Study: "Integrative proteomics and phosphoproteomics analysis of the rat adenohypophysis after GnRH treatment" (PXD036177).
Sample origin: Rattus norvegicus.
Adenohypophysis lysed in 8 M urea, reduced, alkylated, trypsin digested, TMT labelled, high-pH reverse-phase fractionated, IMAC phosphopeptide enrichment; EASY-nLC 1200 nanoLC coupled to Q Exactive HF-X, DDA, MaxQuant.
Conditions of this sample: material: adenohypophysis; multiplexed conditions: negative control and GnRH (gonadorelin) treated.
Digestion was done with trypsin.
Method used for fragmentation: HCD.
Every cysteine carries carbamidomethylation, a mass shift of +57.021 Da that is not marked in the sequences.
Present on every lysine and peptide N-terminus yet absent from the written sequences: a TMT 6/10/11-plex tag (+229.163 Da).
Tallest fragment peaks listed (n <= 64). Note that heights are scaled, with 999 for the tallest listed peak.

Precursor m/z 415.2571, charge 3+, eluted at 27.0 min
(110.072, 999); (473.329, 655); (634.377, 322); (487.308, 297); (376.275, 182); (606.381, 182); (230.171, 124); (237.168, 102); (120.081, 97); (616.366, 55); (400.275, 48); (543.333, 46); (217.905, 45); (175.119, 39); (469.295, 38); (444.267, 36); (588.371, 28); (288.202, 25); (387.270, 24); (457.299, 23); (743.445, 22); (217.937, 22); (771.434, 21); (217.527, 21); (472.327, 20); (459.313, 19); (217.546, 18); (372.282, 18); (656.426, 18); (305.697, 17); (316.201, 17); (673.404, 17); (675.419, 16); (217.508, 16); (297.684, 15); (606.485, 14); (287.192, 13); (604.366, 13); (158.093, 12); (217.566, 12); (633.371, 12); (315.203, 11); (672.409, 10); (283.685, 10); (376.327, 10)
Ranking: {"GLSFHPK": "confident"}
Mods: only the fixed ones
Molecular formula: C53[13C]8H96N12[15N]2O13
Calculated mass: 1242.7490 Da
Mass error: +0.3 ppm
Cleavages seen: 6 of 6
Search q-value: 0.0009
Protein's organism: Rattus norvegicus
Measured neutral mass: 1242.749 Da
Residues whose order the peaks leave open: none
Labelled peaks:
ion	m/z
y1	376.28
y2	473.33
y2(2+)	237.17
y3(2+)	305.70
b1	287.19
b2	400.28
b3	487.31
b4	634.38
b5	771.43
b3-H2O	469.30
b4-H2O	616.37
a2	372.28
a3	459.31
a4	606.38
a5	743.45
imm(H)	110.07
imm(F)	120.08
intact tag	230.17